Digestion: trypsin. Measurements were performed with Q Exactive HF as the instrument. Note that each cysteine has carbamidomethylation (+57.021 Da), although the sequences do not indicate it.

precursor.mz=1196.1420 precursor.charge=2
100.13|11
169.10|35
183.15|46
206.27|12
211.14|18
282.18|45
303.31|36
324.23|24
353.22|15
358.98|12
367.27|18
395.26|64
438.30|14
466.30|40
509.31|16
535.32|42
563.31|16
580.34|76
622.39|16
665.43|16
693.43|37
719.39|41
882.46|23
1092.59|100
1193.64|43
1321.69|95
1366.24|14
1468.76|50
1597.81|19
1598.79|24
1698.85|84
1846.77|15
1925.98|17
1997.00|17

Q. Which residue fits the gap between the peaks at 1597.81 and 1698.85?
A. The two peaks differ by 101.04; this matches threonine (T), residue mass 101.05.

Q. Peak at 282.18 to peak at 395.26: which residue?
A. Peak-to-peak difference 113.08; matches leucine or isoleucine (L/I), residue mass 113.08.

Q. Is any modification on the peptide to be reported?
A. Modifications to report: none.

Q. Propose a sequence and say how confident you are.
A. {"APILANITEFGATPLYTTEQLK": "confident, 99%"}

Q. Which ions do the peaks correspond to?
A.
m/z 169.10: b2
m/z 183.15: int(PI-CO)
m/z 211.14: int(PI)
m/z 282.18: b3
m/z 324.23: int(PIL)
m/z 367.27: a4
m/z 395.26: b4
m/z 438.30: a5
m/z 466.30: b5
m/z 509.31: int(PILAN)
m/z 563.31: b6-NH3
m/z 580.34: b6
m/z 622.39: int(PILANI)
m/z 665.43: a7
m/z 693.43: b7
m/z 719.39: y6
m/z 882.46: y7
m/z 1092.59: y9
m/z 1193.64: y10
m/z 1321.69: y12
m/z 1468.76: y13
m/z 1597.81: y14
m/z 1698.85: y15
m/z 1925.98: y17
m/z 1997.00: y18

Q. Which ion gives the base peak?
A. The ion at m/z 1092.59 is y9, corresponding to the last 9 residues (PLYTTEQLK), charge 1+.